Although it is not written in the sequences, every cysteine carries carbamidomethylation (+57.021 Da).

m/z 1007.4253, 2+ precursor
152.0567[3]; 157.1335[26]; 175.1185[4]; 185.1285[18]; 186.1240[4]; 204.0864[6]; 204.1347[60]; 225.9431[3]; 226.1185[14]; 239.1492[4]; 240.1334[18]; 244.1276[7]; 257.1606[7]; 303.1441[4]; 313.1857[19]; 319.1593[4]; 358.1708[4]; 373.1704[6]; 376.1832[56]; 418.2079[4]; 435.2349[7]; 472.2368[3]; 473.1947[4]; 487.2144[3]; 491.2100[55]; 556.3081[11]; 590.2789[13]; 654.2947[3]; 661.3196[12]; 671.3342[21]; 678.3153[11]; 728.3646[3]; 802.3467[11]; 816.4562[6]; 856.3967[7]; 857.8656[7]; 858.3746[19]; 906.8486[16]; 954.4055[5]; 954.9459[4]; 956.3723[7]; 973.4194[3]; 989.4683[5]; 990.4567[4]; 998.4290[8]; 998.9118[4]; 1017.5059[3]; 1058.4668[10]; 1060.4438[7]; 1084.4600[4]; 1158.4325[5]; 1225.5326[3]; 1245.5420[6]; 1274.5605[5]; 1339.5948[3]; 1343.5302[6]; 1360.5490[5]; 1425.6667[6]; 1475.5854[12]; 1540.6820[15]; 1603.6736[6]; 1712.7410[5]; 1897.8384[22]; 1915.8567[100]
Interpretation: AIQKDDGQSDS(+79.97)QAVDGDGK (near certain, 98%)
Mods: phosphorylation on S11
Theoretical neutral mass: 2012.8324 Da
Precursor mass error: +1.8 ppm
Intensity explained: 62%
Protein match: Chromogranin-A (Chga, P26339)
Location: 272-290
Taxon: Mus musculus
Precursor neutral mass: 2012.836 Da
Explained peaks: 204.1347 y2; 376.1832 y4; 491.2100 y5; 157.1335 a2; 671.3342 b6; 313.1857 b3; 185.1285 b2; 906.8486 y17-NH3^2; 1540.6820 b15-H3PO4; 590.2789 y6; 661.3196 y7; 1475.5854 y15-H3PO4; 802.3467 y16-H3PO4^2; 556.3081 b5; 1058.4668 b10; 998.4290 prec-H2O^2; 1060.4438 y11-H3PO4; 257.1606 internal QK; 244.1276 internal KD; 956.3723 y9; 1245.5420 y13-H3PO4; 1343.5302 y13; 1603.6736 y16-H3PO4; 1425.6667 b14-H3PO4; 1712.7410 b17-H3PO4; 1158.4325 y11; 1360.5490 y14-H3PO4; 358.1708 y4-H2O; 998.9118 prec-NH3^2; 186.1240 y2-H2O; 319.1593 y3; 473.1947 y5-H2O; 487.2144 y10-H3PO4^2; 973.4194 y10-H3PO4; 472.2368 b9^2; 728.3646 b7

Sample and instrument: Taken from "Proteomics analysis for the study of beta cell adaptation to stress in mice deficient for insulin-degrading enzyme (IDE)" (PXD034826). Species sampled: Mus musculus. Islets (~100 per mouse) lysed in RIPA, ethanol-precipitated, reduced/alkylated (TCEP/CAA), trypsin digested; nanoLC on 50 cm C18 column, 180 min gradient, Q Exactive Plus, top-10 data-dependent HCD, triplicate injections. Sample conditions: strain: NOD; material: pancreatic islets. The protease used was trypsin. The software merged each recognised isotope cluster into one peak at charge 1.